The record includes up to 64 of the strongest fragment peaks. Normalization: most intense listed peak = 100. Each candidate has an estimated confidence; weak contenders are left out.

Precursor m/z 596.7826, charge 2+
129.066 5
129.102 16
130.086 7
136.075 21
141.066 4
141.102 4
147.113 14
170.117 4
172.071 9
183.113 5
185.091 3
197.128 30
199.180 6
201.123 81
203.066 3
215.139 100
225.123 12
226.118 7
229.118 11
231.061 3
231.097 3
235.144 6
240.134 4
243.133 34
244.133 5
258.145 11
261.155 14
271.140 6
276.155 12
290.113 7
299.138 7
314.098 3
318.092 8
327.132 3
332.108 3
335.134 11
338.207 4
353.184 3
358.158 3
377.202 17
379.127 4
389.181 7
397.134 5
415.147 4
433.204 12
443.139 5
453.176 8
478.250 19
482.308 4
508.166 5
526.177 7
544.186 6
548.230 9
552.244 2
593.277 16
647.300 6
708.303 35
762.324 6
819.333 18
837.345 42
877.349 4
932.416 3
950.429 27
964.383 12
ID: ELLEDDTTEK, probability 0.99
Elemental formula: C49H81N11O23
Explained intensity: 52%
Backbone bonds with an ion: 8 of 9
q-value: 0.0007
Organism: Spodoptera frugiperda
Order not shown by the fragments: E1-L2
Ions assigned:
129.066 5 unknown
129.102 16 y1-H2O
130.086 7 y1-NH3
136.075 21 unknown
141.066 4 unknown
141.102 4 unknown
147.113 14 y1
170.117 4 unknown
172.071 9 unknown
183.113 5 unknown
185.091 3 unknown
197.128 30 unknown
199.180 6 unknown
201.123 81 unknown
203.066 3 DD-CO internal
215.139 100 a2
225.123 12 b2-H2O
226.118 7 unknown
229.118 11 unknown
231.061 3 DD internal
231.097 3 TE internal
235.144 6 unknown
240.134 4 unknown
243.133 34 b2
244.133 5 unknown
258.145 11 y2-H2O
261.155 14 unknown
271.140 6 unknown
276.155 12 y2
290.113 7 unknown
299.138 7 unknown
314.098 3 DDT-H2O internal
318.092 8 unknown
327.132 3 unknown
332.108 3 DDT internal
335.134 11 unknown
338.207 4 b3-H2O
353.184 3 unknown
358.158 3 LED internal
377.202 17 y3
379.127 4 unknown
389.181 7 unknown
397.134 5 unknown
415.147 4 unknown
433.204 12 unknown
443.139 5 unknown
453.176 8 unknown
478.250 19 y4
482.308 4 unknown
508.166 5 unknown
526.177 7 unknown
544.186 6 unknown
548.230 9 unknown
552.244 2 unknown
593.277 16 y5
647.300 6 unknown
708.303 35 y6
762.324 6 unknown
819.333 18 y7-H2O
837.345 42 y7
877.349 4 unknown
932.416 3 y8-H2O
950.429 27 y8
964.383 12 unknown

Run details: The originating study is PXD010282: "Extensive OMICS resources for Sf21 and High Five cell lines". The study covers Spodoptera frugiperda and Trichoplusia ni. Sample details: strain: Sf21; material: cells; extract: tryptic peptides, high pH reversed-phase prefractionated; method: MaxQuant Andromeda peak list, HCD FTMS. Digestion: trypsin. Charge deconvolution was applied to those fragments whose charge was readable.